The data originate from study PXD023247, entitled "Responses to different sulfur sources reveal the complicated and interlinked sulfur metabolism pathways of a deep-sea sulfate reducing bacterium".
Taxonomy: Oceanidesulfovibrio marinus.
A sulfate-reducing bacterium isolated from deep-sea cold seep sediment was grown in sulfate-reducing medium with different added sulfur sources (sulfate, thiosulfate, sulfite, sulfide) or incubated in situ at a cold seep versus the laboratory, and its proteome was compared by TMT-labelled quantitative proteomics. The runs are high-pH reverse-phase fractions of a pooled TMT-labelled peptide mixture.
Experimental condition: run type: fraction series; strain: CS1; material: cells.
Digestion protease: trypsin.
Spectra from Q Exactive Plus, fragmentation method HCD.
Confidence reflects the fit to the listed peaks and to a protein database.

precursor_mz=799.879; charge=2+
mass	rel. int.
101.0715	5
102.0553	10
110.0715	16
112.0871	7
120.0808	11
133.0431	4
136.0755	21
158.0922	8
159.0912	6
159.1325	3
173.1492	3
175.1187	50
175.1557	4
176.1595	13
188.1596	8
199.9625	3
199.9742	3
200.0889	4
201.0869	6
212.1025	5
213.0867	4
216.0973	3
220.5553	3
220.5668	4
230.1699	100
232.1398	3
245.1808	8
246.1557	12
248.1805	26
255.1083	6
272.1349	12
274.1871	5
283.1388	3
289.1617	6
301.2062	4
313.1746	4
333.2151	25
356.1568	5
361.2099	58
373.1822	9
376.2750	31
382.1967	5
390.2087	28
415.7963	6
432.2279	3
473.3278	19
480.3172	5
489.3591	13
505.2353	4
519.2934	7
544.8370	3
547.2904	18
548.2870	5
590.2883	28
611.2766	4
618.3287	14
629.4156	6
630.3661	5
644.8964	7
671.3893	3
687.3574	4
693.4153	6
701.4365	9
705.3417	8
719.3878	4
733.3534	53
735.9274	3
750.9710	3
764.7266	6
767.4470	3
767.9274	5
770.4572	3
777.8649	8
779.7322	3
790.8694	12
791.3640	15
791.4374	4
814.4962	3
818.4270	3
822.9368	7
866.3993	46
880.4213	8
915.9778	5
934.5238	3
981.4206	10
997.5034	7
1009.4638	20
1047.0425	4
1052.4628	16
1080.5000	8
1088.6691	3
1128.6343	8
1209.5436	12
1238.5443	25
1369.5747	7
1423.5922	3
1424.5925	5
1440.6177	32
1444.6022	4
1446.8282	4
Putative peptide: (tmt)-MWADFEAETNR
Match confidence: very high, 99%
Mods: a TMT 6/10/11-plex tag on the N-terminus; Elemental formula: C67[13C]4H104N17[15N]O22S; Explained intensity: 58%; Bond coverage: 10 of 10; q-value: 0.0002; Order not fixed by the main ion series: none
Peak annotations: 102.0553 (imm. E), 112.0871 (imm. R-NH3), 120.0808 (imm. F), 158.0922 (y1-NH3), 159.0912 (imm. W), 175.1187 (y1), 201.0869 (internal-EA), 216.0973 (internal-TN), 230.1699 (cleaved tag), 272.1349 (y2-NH3), 289.1617 (y2), 333.2151 (a1), 361.2099 (b1), 373.1822 (y3-NH3), 390.2087 (y3), 519.2934 (a2), 547.2904 (b2), 590.2883 (y5), 618.3287 (b3), 733.3534 (b4), 790.8694 (p-H2O++), 791.3640 (p-NH3++), 866.3993 (y7), 880.4213 (b5), 981.4206 (y8), 1009.4638 (b6), 1052.4628 (y9), 1080.5000 (b7), 1209.5436 (b8), 1238.5443 (y10)